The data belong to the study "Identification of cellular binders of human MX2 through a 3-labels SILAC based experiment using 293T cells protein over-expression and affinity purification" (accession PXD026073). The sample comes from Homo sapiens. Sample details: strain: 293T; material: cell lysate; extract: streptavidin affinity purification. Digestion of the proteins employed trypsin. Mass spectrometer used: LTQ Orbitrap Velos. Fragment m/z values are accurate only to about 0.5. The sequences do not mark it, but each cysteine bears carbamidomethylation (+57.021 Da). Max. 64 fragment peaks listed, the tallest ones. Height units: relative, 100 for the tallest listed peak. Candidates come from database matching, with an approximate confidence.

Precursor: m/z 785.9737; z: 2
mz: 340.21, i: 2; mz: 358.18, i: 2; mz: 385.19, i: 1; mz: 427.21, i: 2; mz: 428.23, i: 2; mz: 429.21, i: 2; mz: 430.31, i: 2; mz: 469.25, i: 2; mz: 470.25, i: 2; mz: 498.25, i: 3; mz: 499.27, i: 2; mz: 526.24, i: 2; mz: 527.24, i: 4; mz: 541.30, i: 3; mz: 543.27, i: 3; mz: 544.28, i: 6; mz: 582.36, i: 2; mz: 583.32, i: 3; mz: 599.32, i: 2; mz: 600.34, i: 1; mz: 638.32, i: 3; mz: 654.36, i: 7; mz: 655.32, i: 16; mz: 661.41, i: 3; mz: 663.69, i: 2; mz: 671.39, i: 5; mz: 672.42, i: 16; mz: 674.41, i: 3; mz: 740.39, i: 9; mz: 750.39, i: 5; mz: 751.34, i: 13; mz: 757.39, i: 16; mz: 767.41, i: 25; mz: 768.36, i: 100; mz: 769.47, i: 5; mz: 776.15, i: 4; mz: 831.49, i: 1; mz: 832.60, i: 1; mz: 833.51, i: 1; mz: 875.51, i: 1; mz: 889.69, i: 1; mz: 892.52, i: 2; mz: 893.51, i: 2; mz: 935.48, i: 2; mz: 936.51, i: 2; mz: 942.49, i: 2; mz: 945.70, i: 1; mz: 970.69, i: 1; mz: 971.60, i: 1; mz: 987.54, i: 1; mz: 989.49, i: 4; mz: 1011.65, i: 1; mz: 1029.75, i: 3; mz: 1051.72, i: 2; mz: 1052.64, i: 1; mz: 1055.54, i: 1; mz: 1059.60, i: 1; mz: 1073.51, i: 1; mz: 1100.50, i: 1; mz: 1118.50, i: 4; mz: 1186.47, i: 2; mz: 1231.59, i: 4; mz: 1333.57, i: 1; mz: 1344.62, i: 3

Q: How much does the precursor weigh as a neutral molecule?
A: 1569.933 Da. Working: subtract the proton mass 1.00728 from the m/z, then multiply by 2.

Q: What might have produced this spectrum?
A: LIILENTIYLFSK[Label:2H(4)]
ID confidence: 0.99

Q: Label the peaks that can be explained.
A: y3 (385.19), y4 (498.25), b5 (582.36), y5 (661.41), y6-NH3 (757.39), b8-H2O (892.52), y8 (989.49), y9 (1118.50), y10 (1231.59), y11 (1344.62)

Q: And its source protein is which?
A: Methylcrotonoyl-CoA carboxylase subunit alpha, mitochondrial (MCCC1, Q96RQ3), residues 611 to 623.

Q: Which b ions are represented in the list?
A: b5.

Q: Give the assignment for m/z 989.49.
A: The peak at m/z 989.49 belongs to y8, i.e. the last 8 residues (NTIYLFSK), charge 1+.